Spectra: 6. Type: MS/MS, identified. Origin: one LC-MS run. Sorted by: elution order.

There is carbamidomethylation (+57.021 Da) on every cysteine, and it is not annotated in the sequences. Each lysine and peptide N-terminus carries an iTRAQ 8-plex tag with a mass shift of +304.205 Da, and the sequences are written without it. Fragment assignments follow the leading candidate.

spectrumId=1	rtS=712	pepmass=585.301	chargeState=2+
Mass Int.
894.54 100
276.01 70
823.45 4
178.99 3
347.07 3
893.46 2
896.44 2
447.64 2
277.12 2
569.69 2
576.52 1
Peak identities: 178.99 y1, 276.01 y2, 347.07 y3, 823.45 b5, 894.54 b6
Top hit: LGANYAPC [85%]
PTMs: only the fixed ones
Calculated monoisotopic mass: 1168.5853 Da
Stretches of unproven order: L1-Y5

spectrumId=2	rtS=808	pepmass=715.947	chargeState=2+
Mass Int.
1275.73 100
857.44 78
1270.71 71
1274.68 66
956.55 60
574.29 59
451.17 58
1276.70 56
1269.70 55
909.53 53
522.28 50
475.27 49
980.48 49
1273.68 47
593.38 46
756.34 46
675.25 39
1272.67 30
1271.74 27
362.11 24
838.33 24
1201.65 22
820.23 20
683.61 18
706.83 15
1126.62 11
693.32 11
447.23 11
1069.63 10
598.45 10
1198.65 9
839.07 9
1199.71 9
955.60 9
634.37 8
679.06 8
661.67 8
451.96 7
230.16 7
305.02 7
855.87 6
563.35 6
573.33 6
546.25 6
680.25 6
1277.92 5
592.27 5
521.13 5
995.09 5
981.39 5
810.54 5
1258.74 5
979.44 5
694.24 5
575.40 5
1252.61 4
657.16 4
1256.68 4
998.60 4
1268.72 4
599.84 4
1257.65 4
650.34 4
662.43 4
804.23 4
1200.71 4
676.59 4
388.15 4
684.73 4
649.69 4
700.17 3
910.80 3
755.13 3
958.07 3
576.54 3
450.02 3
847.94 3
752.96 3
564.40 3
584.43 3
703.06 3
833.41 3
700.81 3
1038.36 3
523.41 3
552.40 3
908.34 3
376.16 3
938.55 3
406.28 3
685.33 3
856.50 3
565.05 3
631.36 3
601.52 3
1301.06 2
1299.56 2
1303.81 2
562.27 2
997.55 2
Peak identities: 451.17 y1, 522.28 y2, 593.38 y3, 756.34 y4, 857.44 y5, 956.55 y6, 1069.63 y7, 362.11 b1, 475.27 b2, 574.29 b3, 675.25 b4, 838.33 b5, 909.53 b6, 980.48 b7, 938.55 y6-H2O, 447.23 a2, 546.25 a3, 706.83 p-H2O^2+, 523.41 y2 13C, 575.40 b3 13C, 981.39 b7 13C
Top hit: GIVTYAAK [99%]
PTMs: only the fixed ones
Calculated monoisotopic mass: 1429.8754 Da
Protein: Peroxiredoxin AHP1 (AHP1, P38013)
Protein's organism: Saccharomyces cerevisiae
Stretches of unproven order: none

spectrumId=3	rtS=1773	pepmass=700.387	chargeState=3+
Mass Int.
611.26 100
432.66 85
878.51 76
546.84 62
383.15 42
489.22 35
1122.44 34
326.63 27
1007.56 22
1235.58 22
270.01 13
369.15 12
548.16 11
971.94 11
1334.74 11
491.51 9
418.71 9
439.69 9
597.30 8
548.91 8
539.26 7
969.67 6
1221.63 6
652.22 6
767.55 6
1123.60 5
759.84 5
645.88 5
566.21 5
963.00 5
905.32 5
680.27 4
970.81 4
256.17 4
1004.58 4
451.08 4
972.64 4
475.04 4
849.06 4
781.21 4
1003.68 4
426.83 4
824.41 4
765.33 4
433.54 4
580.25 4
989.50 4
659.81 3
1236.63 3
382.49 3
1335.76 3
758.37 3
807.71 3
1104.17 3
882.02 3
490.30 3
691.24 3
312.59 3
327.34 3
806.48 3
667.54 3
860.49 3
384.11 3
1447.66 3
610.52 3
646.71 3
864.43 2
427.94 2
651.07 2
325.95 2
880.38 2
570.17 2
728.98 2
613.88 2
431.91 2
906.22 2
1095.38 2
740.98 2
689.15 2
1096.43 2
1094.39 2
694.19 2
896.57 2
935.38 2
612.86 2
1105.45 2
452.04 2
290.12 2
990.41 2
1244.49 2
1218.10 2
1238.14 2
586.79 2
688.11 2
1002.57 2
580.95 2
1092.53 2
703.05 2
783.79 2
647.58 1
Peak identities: 566.21 y4, 680.27 y5, 878.51 y7, 439.69 y7^2+, 1007.56 y8, 1122.44 y9, 1235.58 y10, 1334.74 y11, 1447.66 y12, 539.26 b2, 270.01 b2^2+, 326.63 b3^2+, 765.33 b4, 383.15 b4^2+, 864.43 b5, 432.66 b5^2+, 489.22 b6^2+, 546.84 b7^2+, 1221.63 b8, 611.26 b8^2+, 767.55 b11^2+, 849.06 b12^2+, 963.00 b14^2+, 548.16 y4-H2O, 1123.60 y9 13C, 1236.63 y10 13C, 1335.76 y11 13C
Top hit: PHLIVLDEPTNYLDR [85%]; PHLLVLDEPTNYLDR [15%]
PTMs: only the fixed ones
Calculated monoisotopic mass: 2098.1366 Da
Stretches of unproven order: P1-H2, P9-T10, L13-D14

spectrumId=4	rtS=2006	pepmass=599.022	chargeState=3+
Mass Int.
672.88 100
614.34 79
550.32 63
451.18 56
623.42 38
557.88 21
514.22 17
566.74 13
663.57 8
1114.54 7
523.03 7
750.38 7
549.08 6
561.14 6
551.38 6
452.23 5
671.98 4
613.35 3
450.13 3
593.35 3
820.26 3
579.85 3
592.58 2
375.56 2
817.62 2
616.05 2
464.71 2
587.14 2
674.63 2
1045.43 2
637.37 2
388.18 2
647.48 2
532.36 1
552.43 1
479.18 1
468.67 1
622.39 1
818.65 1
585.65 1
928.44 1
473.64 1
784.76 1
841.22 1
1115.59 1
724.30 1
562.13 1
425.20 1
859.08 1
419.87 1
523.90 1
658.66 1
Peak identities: 451.18 y1, 550.32 y2, 663.57 y3, 750.38 y4, 566.74 b7^2+, 623.42 b8^2+, 672.88 b9^2+, 514.22 b6-H2O^2+, 1114.54 b7-H2O, 557.88 b7-H2O^2+, 614.34 b8-H2O^2+, 452.23 y1 13C, 551.38 y2 13C, 1115.59 b7-H2O 13C
Top hit: YLDYSVSLVK [99%]
PTMs: only the fixed ones
Calculated monoisotopic mass: 1794.0389 Da
Protein: Triosephosphate isomerase (TPI1, P00942)
Protein's organism: Saccharomyces cerevisiae
Stretches of unproven order: Y1-V6

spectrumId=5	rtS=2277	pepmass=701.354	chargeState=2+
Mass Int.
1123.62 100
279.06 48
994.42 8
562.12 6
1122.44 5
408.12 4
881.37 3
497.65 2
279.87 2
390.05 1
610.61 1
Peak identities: 279.06 y2, 408.12 y3, 881.37 b5, 994.42 b6, 1123.62 b7, 390.05 y3-H2O
Top hit: WDFGALEPY [90%]
PTMs: only the fixed ones
Calculated monoisotopic mass: 1400.6919 Da
Protein: Superoxide dismutase [Mn], mitochondrial (SOD2, P00447)
Protein's organism: Saccharomyces cerevisiae
Stretches of unproven order: W1-A5, P8-Y9

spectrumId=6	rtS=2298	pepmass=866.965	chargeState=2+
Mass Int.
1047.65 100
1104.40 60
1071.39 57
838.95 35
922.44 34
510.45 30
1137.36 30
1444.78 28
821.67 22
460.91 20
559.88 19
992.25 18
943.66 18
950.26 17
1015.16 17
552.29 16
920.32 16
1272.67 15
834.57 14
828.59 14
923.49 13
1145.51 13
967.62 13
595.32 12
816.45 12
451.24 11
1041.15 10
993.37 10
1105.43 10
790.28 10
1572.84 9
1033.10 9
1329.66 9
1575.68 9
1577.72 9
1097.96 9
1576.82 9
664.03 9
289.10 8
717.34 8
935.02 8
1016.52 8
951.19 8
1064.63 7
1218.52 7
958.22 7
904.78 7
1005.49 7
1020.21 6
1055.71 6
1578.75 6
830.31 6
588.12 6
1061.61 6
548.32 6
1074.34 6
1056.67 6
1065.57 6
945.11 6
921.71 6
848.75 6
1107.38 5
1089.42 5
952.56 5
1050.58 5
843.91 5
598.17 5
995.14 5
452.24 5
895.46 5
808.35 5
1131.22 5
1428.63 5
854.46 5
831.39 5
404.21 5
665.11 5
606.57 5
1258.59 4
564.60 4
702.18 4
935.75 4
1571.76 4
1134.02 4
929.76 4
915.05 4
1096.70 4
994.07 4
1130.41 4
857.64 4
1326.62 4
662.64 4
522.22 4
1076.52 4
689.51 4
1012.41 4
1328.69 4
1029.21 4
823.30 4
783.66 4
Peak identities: 289.10 y2, 404.21 y3, 717.34 y6, 830.31 y7, 943.66 y8, 1218.52 y10, 790.28 b4, 1016.52 b6, 1145.51 b7, 1258.59 b8, 1329.66 b9, 1444.78 b10
Top hit: PLCDLLEIADNR [90%]
PTMs: only the fixed ones
Calculated monoisotopic mass: 1731.9132 Da
Protein: Importin subunit alpha (SRP1, Q02821)
Protein's organism: Saccharomyces cerevisiae
Stretches of unproven order: P1-L2, C3-D4, N11-R12

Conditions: Source organism: Saccharomyces cerevisiae. The study presents a quality control platform for isobaric-tag (TMTpro) quantification built on a Triple Knock-Out yeast digest standard, in which knockout channels reveal ratio compression from ion interference. Labelled standard digests are acquired with different acquisition methods to compare interference and instrument performance. Digestion of the proteins employed trypsin. Precursors were fragmented using CID. Fragment masses are of low resolution, good to about 0.5 m/z.